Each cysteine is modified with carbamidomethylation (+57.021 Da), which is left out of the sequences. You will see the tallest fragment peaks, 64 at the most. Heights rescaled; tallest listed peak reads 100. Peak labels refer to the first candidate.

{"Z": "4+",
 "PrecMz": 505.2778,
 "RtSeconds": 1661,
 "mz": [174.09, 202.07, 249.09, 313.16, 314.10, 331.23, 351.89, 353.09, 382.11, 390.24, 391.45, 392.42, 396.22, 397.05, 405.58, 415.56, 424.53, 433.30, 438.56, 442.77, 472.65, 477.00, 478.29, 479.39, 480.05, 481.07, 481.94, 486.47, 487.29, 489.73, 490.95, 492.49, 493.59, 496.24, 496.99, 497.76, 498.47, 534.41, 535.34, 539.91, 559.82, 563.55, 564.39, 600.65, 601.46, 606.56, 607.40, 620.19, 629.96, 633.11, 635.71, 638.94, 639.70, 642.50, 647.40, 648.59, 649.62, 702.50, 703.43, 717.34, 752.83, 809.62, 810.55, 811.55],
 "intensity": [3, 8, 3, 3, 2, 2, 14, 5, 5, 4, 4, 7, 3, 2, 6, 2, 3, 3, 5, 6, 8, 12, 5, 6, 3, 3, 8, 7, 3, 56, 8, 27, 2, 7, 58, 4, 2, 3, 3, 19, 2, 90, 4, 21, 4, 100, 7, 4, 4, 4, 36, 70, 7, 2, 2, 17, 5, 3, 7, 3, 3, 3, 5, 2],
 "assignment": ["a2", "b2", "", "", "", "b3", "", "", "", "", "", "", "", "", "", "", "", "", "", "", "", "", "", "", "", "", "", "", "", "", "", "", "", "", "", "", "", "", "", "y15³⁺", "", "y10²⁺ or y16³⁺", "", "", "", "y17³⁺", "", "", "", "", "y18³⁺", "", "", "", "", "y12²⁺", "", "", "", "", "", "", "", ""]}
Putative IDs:
1. NSEALAHGLLQTGLRPGQR (confidence 99%)
Calculated monoisotopic mass: 2017.0817 Da
Mass error: +0.2 ppm
Explained intensity: 37%
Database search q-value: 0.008
Source protein: AMP-dependent synthetase/ligase domain-containing protein (Tb06.4M18.120, Q584V5)
Measured neutral mass: 2017.082 Da
Order not fixed by the main ion series: L5-H7, G8-R19

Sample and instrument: Taxonomy: Trypanosoma brucei brucei TREU927. The proteins underwent trypsin digestion. For these measurements the instrument was LTQ Orbitrap Elite. Low-resolution MS/MS; allow 0.5 m/z on fragment masses.